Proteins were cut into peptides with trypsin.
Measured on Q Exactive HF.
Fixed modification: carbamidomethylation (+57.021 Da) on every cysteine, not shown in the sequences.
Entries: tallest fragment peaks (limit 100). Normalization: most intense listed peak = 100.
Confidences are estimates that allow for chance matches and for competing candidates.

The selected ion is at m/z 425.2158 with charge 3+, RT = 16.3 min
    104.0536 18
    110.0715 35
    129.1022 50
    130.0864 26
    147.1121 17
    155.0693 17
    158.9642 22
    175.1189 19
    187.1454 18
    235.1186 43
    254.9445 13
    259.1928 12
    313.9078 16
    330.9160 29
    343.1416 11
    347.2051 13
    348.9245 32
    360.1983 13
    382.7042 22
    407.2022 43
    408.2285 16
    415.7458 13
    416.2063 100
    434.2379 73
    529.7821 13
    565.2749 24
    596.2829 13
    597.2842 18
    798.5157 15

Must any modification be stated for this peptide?
Negative.

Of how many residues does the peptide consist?
Residue count: 12.

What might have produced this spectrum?
SGAHKDIMSATR 99%

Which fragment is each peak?
mz,ion
104.0536,immonium M
110.0715,immonium H
175.1189,y1
347.2051,y3
434.2379,y4
529.7821,y9 2+
565.2749,y5
596.2829,b6

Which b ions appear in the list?
b6.